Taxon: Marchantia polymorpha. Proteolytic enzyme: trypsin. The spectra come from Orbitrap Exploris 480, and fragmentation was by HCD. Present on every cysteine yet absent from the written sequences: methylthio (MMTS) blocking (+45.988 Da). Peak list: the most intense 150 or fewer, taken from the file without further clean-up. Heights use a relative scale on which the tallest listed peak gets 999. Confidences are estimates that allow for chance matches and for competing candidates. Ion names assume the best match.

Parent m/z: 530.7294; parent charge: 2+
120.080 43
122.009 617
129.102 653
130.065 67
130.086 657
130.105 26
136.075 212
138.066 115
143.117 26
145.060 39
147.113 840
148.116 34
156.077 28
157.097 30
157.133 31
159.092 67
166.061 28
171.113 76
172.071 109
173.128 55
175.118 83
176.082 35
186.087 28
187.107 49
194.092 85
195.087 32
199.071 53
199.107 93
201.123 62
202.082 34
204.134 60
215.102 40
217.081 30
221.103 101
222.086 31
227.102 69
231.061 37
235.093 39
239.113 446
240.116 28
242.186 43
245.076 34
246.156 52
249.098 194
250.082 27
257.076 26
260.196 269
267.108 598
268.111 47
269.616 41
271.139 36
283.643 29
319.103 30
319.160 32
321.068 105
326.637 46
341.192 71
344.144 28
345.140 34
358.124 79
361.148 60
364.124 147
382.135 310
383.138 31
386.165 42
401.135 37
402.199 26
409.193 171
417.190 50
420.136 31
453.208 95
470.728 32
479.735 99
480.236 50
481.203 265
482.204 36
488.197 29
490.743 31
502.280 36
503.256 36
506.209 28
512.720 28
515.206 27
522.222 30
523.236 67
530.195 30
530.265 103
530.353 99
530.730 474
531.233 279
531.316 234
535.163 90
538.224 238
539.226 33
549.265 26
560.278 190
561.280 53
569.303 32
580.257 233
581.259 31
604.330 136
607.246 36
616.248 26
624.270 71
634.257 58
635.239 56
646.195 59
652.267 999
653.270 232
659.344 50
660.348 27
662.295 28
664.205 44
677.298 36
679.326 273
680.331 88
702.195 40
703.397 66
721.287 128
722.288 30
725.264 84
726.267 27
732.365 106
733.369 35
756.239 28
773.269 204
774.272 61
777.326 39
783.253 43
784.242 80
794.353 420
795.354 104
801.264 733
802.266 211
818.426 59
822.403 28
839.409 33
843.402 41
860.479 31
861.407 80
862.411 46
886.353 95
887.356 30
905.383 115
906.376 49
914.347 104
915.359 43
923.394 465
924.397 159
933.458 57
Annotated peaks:
129.10 → y1-H2O+
130.09 → y1-NH3+
130.11 → y1-H2O+ 13C
147.11 → y1+
148.12 → y1+ 13C
157.10 → int(VG)
172.07 → int(GN)
187.11 → int(DV-CO)
215.10 → int(DV)
217.08 → int(ED-CO)
239.11 → a2+
240.12 → a2+ 13C
242.19 → y2-H2O+
245.08 → int(ED)
249.10 → b2-H2O+
260.20 → y2+
267.11 → b2+
268.11 → b2+ 13C
269.62 → b5++
271.14 → int(VGN)
321.07 → int(GNC)
326.64 → b6++
344.14 → int(EDV)
364.12 → b3-H2O+
382.14 → b3+
383.14 → b3+ 13C
386.17 → int(DVGN)
401.14 → b7++
409.19 → y3+
420.14 → int(VGNC)
453.21 → a4+
481.20 → b4+
482.20 → b4+ 13C
506.21 → y4-NH3+
522.22 → prec-NH3++
523.24 → y4+
530.73 → prec++
531.23 → prec++ 13C
538.22 → b5+
539.23 → b5+ 13C
580.26 → y5+
581.26 → y5+ 13C
624.27 → a6+
634.26 → b6-H2O+
635.24 → b6-NH3+
652.27 → b6+
653.27 → b6+ 13C
662.30 → y6-NH3+
679.33 → y6+
680.33 → y6+ 13C
773.27 → a7+
774.27 → a7+ 13C
777.33 → y7-NH3+
783.25 → b7-H2O+
784.24 → b7-NH3+
794.35 → y7+
795.35 → y7+ 13C
801.26 → b7+
802.27 → b7+ 13C
886.35 → a8+
887.36 → a8+ 13C
905.38 → y8-H2O+
914.35 → b8+
923.39 → y8+
924.40 → y8+ 13C
Likeliest peptide: HEDVGNCLK (confident, 99%)
Calculated monoisotopic mass: 1059.4478 Da; Mass error: -3.3 ppm; Matched intensity: 68%; Bonds covered: 8 of 8; Protein: Ig-like domain-containing protein (MARPO_0023s0068, A0A2R6XCJ3); Organism: Marchantia polymorpha; Precursor neutral mass: 1059.444 Da; Residues the ladder does not order: none